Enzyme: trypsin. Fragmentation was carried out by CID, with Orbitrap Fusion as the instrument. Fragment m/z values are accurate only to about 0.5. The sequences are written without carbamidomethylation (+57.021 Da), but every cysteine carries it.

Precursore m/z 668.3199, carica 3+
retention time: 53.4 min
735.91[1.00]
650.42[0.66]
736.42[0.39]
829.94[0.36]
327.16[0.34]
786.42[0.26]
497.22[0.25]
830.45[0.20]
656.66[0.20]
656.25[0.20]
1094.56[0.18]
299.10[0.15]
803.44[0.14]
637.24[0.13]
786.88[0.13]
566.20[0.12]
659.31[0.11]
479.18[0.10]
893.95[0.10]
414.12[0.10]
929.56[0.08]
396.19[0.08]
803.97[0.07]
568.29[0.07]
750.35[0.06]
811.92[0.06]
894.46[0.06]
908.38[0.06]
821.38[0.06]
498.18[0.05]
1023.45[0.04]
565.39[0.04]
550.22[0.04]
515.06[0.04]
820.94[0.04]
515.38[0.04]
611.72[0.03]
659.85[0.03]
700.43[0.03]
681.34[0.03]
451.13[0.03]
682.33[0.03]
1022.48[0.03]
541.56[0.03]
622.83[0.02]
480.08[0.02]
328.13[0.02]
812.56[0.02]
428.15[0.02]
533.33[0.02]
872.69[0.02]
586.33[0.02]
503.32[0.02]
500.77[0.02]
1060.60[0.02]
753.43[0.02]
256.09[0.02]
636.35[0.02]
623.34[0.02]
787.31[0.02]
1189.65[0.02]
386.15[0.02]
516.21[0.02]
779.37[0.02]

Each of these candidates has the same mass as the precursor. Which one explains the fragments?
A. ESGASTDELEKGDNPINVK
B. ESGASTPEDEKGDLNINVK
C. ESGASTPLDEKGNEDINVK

Option B: ESGASTPEDEKGDLNINVK. The number of matched b and y ions is 6 for A, 11 for B and 6 for C.

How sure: near certain, 99%
Assigned peaks: 700.43 [y6], 500.77 [y9 2+], 565.39 [y10 2+], 622.83 [y11 2+], 735.91 [y13 2+], 786.42 [y14 2+], 829.94 [y15 2+], 893.95 [y17 2+], 533.33 [b6], 566.20 [b11 2+], 256.09 [b3-H2O], 327.16 [b4-H2O], 414.12 [b5-H2O]